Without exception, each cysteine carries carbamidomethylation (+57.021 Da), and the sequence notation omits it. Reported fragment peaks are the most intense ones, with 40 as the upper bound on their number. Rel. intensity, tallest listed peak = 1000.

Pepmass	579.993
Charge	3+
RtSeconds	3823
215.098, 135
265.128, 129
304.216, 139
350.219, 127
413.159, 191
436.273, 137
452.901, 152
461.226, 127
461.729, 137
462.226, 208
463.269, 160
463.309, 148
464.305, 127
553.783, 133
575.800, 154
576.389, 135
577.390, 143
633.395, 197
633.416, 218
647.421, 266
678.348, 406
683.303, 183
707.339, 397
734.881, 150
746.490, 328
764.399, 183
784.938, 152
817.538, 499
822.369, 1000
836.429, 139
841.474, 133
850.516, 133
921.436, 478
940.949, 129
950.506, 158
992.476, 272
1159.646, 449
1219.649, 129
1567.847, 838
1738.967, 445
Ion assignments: 350.219 (int. VLH) | 461.226 (y8++) | 461.729 (y8++ isotope) | 463.269 (y4) | 633.416 (b6) | 678.348 (y12++) | 707.339 (y6) | 734.881 (y13++) | 746.490 (b7) | 817.538 (b8) | 822.369 (y7) | 921.436 (y8) | 992.476 (y9) | 1567.847 (y14)
Best hit: GIVLHLLAVDDEGKMK
Assignment confidence: 99%
PTMs: none
Elemental formula: C77H132N20O23S
Calculated monoisotopic mass: 1736.9495 Da
Intensity explained: 53%
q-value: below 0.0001

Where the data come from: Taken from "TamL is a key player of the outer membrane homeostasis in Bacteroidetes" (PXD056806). In terms of species, the sample is from Flavobacterium johnsoniae. Sample conditions: medium: CYE medium. For digestion, trypsin was used. Data were collected on timsTOF Pro.